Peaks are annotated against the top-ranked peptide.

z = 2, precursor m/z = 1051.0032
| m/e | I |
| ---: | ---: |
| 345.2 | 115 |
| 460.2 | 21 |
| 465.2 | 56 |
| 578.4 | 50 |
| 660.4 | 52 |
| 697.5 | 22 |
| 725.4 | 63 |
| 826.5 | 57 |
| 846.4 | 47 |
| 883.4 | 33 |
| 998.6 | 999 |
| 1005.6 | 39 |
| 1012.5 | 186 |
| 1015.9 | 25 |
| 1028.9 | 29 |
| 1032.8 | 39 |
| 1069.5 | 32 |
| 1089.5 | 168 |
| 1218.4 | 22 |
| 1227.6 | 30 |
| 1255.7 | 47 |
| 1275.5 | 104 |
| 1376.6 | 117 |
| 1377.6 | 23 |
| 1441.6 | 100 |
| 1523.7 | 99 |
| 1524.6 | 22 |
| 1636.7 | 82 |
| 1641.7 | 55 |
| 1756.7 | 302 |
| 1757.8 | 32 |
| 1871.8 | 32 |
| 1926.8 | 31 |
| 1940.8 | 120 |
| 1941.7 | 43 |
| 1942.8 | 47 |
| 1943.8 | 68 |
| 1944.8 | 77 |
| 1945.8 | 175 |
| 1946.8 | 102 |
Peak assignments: 345.2 y3, 460.2 y4, 660.4 y6, 846.4 y8, 1089.5 y10, 1218.4 y11, 1275.5 y12, 1376.6 y13, 1523.7 y14, 1636.7 y15, 465.2 b1, 578.4 b2, 725.4 b3, 826.5 b4, 883.4 b5, 1012.5 b6, 1069.5 b7, 1255.7 b8, 1441.6 b10, 1641.7 b12, 1756.7 b13, 1926.8 b15, 697.5 a3, 1227.6 a8, 1377.6 y13 13C, 1524.6 y14 13C, 1757.8 b13 13C
Leading candidate: [+304.2071]-C[+57.0215]LFTGEGWGEAEDGLR - 99%
Monoisotopic mass: 2099.9907 Da
Precursor mass error: +0.5 ppm
Intensity explained: 52%
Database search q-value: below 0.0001
Protein match: Uncharacterized protein (KY5_6393c, A0A291QI72)
Species: Streptomyces formicae
Neutral mass: 2099.992 Da

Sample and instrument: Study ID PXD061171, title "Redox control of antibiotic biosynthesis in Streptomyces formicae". The material is from Streptomyces formicae. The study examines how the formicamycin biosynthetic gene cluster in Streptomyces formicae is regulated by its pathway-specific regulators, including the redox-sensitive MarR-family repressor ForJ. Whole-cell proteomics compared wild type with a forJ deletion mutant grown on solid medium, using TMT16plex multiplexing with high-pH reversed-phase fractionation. Peptides were produced with trypsin as the protease. Instrument: Orbitrap Eclipse (fragmentation by CID). MS2 resolution: low (0.5 m/z tolerance).